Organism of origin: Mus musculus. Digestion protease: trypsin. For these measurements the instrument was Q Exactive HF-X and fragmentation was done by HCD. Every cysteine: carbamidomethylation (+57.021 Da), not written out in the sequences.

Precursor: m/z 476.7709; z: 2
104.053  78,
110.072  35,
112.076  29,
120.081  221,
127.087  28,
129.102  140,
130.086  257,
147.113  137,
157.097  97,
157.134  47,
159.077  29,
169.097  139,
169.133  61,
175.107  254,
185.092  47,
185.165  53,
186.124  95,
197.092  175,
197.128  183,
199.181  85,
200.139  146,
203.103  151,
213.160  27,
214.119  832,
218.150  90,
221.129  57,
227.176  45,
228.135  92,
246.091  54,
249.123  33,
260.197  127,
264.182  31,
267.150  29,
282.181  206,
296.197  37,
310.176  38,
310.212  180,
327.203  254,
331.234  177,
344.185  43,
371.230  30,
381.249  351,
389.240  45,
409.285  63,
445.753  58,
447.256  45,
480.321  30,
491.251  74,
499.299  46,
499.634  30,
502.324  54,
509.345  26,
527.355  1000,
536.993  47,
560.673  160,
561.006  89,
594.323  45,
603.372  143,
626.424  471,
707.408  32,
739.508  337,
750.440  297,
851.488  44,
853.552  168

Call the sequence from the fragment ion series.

Precursor m/z = 476.7709, charge = 2+, neutral mass = 951.527 Da.

Here is the y series, read from the C-terminus and starting from water plus a proton (19.018):
y1 147.113: +128.095 = K
y2 260.197: +113.084 = L/I
y3 389.240: +129.043 = E
y4 502.324: +113.084 = L/I
y5 603.372: +101.048 = T
y6 750.440: +147.068 = F
y7 851.488: +101.048 = T
From the final y ion to the full peptide (MH+): 101.05 = T

TTFTIEIK is the matched peptide, and its calculated mass is 951.528 Da. Telling L from I takes more than these masses.

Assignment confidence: 99%
Ion assignments: 147.113 y1, 260.197 y2, 389.240 y3, 502.324 y4, 603.372 y5, 750.440 y6, 851.488 y7, 203.103 b2, 129.102 y1-H2O, 130.086 y1-NH3, 371.230 y3-H2O, 185.092 b2-H2O, 175.107 a2, 491.251 int. FTIE, 120.081 Imm-F
Likely co-fragmented peptide: VNIVPVIAK, 2+, precursor 476.81. Ions: 214.119 b2, 218.150 y2, 327.203 b3, 331.234 y3, 527.355 y5, 626.424 y6, 739.508 y7, 853.552 y8